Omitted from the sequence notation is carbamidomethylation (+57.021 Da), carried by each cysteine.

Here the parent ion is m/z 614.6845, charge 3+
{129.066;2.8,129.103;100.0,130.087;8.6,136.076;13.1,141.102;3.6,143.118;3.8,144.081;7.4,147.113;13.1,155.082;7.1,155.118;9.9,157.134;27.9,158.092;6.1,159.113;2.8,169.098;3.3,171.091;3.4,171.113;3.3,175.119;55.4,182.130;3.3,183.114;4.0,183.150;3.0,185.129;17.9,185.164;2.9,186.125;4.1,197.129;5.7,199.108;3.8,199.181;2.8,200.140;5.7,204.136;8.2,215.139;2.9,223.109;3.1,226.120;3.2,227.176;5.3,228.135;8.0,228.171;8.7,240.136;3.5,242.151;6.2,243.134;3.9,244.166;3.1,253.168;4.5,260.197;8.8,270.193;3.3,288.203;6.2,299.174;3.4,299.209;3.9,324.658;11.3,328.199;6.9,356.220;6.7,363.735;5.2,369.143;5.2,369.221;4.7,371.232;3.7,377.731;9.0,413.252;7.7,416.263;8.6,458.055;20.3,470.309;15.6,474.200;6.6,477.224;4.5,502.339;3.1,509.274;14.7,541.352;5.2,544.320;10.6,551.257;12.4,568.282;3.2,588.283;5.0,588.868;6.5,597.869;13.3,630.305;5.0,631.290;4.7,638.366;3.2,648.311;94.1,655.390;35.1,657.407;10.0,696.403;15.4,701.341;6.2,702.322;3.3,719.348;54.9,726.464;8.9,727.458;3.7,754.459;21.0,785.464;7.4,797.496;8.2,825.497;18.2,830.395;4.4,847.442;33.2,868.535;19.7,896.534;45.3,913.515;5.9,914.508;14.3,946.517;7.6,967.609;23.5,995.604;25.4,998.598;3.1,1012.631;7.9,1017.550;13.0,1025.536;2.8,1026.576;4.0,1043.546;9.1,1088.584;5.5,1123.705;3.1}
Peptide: LRGTLNVAAVKAPGFGDR (confidence 99%)
Elemental formula: C81H136N26O23; Precursor error: +2.4 ppm; Matched intensity: 60%; Cleavages seen: 11 of 17; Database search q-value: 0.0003; Precursor neutral mass: 1841.032 Da
Ions assigned: y1 (175.119) | y5 (551.257) | y6 (648.311) | y6^2+ (324.658) | y7 (719.348) | y8 (847.442) | y9 (946.517) | y10 (1017.550) | y10^2+ (509.274) | y11 (1088.584) | b2 (270.193) | b5 (541.352) | b6 (655.390) | b6^2+ (328.199) | b7 (754.459) | b7^2+ (377.731) | b8 (825.497) | b8^2+ (413.252) | b9 (896.534) | b10 (995.604) | b11 (1123.705) | b12^2+ (597.869) | y1-NH3 (158.092) | y6-H2O (630.305) | y6-NH3 (631.290) | y7-H2O (701.341) | y7-NH3 (702.322) | b2-NH3 (253.168) | b6-NH3 (638.366) | b7-NH3^2+ (369.221) | b12-H2O^2+ (588.868) | a7 (726.464) | a8 (797.496) | a9 (868.535) | a10 (967.609) | int AP-CO (141.102) | int VA-CO (143.118) | int PG (155.082) | int AP (169.098) | int VA (171.113) | int TL-H2O (197.129) | int KA (200.140) | int TL (215.139) | int APG (226.120) | int LN (228.135) | int VK (228.171) | int VAA (242.151) | int AVK (299.209) | int PGFGD (474.200)

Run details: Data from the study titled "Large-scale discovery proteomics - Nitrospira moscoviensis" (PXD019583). The material is from Nitrospira moscoviensis. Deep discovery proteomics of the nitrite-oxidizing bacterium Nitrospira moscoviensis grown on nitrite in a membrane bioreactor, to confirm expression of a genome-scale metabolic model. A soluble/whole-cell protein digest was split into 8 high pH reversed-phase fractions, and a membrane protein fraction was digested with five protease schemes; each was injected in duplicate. Conditions of this sample: strain: M-1; genome: NZ_CP011801.1; material: cells; medium: NOB mineral salts medium with nitrite; setting: membrane bioreactor, steady state; extract: membrane protein fraction (DDM solubilised). For digestion, trypsin was used. Instrument used: Q Exactive.